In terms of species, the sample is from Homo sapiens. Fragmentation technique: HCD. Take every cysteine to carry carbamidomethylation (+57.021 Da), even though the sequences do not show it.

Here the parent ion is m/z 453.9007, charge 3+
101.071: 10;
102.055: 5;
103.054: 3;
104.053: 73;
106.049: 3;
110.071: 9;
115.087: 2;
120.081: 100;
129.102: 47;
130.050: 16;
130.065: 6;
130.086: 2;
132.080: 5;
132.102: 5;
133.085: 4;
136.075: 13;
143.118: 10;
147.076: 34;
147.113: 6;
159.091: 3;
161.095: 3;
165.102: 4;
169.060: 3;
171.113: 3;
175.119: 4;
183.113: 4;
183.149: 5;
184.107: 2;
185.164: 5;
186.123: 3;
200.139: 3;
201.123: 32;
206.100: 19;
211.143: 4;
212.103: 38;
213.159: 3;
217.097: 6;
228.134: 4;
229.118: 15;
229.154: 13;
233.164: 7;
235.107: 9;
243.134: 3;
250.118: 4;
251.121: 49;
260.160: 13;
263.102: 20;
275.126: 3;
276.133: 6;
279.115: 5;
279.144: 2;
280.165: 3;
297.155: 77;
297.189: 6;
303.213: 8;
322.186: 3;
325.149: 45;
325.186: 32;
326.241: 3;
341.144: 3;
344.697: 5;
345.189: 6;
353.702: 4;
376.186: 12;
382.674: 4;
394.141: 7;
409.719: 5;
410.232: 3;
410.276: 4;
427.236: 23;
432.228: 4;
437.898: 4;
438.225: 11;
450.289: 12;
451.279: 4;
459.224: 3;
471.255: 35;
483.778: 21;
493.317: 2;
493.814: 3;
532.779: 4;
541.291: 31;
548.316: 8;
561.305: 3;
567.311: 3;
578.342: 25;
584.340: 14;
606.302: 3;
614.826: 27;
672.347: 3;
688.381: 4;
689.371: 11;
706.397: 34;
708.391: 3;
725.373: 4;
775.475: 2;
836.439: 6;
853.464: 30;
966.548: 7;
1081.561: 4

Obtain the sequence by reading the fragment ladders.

Since the precursor at m/z 453.9007 has charge 3+, its neutral mass is 1358.680 Da.

The y ladder begins at 19.018 (water plus a proton) and is read from the C-terminus:
y1 147.113: +128.095 = K
y2 303.213: +156.100 = R
y4 578.342: +275.129 = a gap consistent with F + Q, or K + M(+15.99)
y5 706.397: +128.055 = Q
y6 853.464: +147.067 = F
y7 966.548: +113.084 = L/I
Interval from the last y ion to the full peptide (MH+): 393.14 = a gap, left open

Start at 1.007 (a proton) and follow the b series from the N-terminus:
b2 279.115: +278.108 = a gap consistent with D + Y, or F + M
b3 394.141: +115.026 = D

That gives [278.108 Da]DLFQ[275.129 Da]RK; these steps do not settle the rest. L is written for L/I.

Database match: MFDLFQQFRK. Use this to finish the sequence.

MF accounts for the 278.108 gap (calc. 278.109).
QF accounts for the 275.129 gap (calc. 275.127).
Whole peptide: calculated 1358.681 Da, measured 1358.680.

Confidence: near certain
Ions assigned: 101.071 (Imm-Q) | 104.053 (Imm-M) | 120.081 (Imm-F) | 129.102 (y1-H2O) | 130.086 (y1-NH3) | 147.113 (y1) | 201.123 (internal DL-CO) | 229.118 (internal DL) | 235.107 (internal FD-CO) | 251.121 (a2) | 263.102 (internal FD) | 276.133 (internal FQ) | 279.115 (b2) | 303.213 (y2) | 345.189 (y5-NH3^2) | 353.702 (y5^2) | 376.186 (internal FDL) | 394.141 (b3) | 427.236 (y6^2) | 483.778 (y7^2) | 532.779 (y8-NH3^2) | 541.291 (y8^2) | 578.342 (y4) | 614.826 (y9^2) | 689.371 (y5-NH3) | 706.397 (y5) | 836.439 (y6-NH3) | 853.464 (y6) | 966.548 (y7)